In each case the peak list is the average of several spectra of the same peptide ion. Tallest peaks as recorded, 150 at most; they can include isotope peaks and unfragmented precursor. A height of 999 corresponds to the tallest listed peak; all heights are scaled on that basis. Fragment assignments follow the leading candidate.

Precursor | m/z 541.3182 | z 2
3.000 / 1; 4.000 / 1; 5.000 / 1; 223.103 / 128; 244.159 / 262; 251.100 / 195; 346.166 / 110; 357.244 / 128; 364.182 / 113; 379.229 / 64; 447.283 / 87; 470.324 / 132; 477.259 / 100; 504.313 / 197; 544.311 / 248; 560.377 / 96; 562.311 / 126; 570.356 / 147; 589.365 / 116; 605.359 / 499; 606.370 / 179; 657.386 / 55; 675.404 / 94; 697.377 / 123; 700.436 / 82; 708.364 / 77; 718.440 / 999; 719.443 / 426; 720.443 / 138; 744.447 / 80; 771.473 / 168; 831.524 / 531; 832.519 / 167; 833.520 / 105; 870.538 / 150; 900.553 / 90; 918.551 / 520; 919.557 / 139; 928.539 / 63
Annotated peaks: [(223.103, "a2"), (244.159, "y2"), (251.100, "b2"), (346.166, "b3-H2O"), (357.244, "y3"), (364.182, "b3"), (477.259, "b4"), (504.313, "y4"), (605.359, "y5"), (606.370, "y5 13C"), (700.436, "y6-H2O"), (718.440, "y6"), (719.443, "y6 13C"), (720.443, "y6 13C2"), (831.524, "y7"), (832.519, "y7 13C"), (833.520, "y7 13C2"), (900.553, "y8-H2O"), (918.551, "y8"), (919.557, "y8 13C")]
Shortlist: {"YSILTFLPK": "confident, 99%"}
Mods: none | Molecular formula: C54H84N10O13 | Monoisotopic mass: 1080.6219 Da | Explained intensity: 74%

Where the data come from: organism=Zea mays. Fragmentation by CID.